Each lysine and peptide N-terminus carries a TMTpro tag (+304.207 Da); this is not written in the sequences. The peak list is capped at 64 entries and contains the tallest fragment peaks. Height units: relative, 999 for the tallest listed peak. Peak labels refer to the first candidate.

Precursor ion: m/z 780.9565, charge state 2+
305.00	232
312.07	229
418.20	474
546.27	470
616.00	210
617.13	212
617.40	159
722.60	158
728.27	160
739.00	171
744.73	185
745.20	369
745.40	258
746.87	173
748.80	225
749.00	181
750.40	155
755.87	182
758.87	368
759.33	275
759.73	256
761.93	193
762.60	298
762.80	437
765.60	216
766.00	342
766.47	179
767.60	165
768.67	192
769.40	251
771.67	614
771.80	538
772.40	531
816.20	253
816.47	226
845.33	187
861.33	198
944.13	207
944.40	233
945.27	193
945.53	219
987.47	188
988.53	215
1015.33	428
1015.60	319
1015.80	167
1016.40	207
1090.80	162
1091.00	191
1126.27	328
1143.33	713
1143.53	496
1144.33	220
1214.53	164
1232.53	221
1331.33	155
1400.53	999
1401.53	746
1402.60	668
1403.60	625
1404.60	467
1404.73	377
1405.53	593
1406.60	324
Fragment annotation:
- 312.07: y3-NH3+
- 418.20: b1+
- 546.27: b2+
- 617.13: b3+
- 728.27: b4-NH3+
- 745.20: b4+
- 771.67: precursor-H2O++
- 816.20: y8+
- 944.40: y9+
- 1015.33: y10+
- 1143.33: y11+
- 1214.53: b9-H2O+
- 1232.53: b9+
ID: LQAQSLSTVGPR
Probability correct: 0.99
PTMs: only the fixed ones
Elemental formula: C61[13C]7H118N18[15N]2O21
Calculated monoisotopic mass: 1559.8956 Da
Precursor error: +1.8 ppm
Bonds covered: 5 of 11
Neutral mass: 1559.898 Da

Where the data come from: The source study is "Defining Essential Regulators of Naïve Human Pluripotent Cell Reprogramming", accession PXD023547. Organism of origin: Homo sapiens. Dual cross-linking (DSG, formaldehyde), feeder depletion, nuclear chromatin sonication, anti-PCGF3+5 immunoprecipitation, on-bead trypsin digestion, TMT 16-plex labelling (qPLEX-RIME), Orbitrap Fusion Lumos LC-MS/MS; processed in Proteome Discoverer. The sample: material: pluripotent stem cell chromatin; extract: anti-PCGF3+5 chromatin immunoprecipitation (RIME). Protein cleavage by trypsin. Data were collected with CID fragmentation on Orbitrap Fusion Lumos. MS2 resolution: low (0.5 m/z tolerance).